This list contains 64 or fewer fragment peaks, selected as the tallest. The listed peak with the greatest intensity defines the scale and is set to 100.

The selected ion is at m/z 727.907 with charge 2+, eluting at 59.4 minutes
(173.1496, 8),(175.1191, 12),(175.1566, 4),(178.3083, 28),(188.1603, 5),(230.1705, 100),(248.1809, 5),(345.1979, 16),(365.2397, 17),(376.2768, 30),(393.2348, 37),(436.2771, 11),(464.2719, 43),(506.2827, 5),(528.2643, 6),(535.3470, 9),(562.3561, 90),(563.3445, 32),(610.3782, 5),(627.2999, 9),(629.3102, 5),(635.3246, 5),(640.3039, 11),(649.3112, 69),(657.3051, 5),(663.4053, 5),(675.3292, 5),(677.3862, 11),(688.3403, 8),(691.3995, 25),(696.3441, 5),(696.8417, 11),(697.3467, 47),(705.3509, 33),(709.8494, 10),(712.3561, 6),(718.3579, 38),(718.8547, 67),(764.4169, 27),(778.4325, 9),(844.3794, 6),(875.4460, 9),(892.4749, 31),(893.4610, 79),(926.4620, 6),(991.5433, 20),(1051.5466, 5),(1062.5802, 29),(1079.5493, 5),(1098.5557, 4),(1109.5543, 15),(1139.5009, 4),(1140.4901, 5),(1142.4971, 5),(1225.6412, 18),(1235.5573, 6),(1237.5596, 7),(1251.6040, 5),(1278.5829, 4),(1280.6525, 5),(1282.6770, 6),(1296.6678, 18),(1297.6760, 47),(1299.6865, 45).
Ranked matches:
  (+229.16)-YAVQSDWK(+229.16): very strong, 99%
Formula: C62[13C]8H105N13[15N]2O18; Monoisotopic mass: 1453.7971 Da; Share of listed intensity explained: 49%; Bond coverage: 7 of 7; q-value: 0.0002; Residues the ladder does not order: none
Assignments: [(230.1705, "cleaved tag"), (365.2397, "a1"), (376.2768, "y1"), (393.2348, "b1"), (436.2771, "a2"), (464.2719, "b2"), (535.3470, "a3"), (562.3561, "y2"), (563.3445, "b3"), (663.4053, "a4"), (677.3862, "y3"), (691.3995, "b4"), (764.4169, "y4"), (778.4325, "b5"), (875.4460, "b6-H2O"), (892.4749, "y5"), (893.4610, "b6"), (991.5433, "y6"), (1062.5802, "y7")]

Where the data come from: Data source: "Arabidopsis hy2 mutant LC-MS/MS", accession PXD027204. Sample species: Arabidopsis thaliana. The sample: strain: Col-4; material: seedlings; genotype: wild type; medium: half-strength Murashige and Skoog, 1% sucrose, agar; fraction: 5. The peptides result from digestion with trypsin. MS instrument: Orbitrap Fusion Lumos | fragmentation: HCD.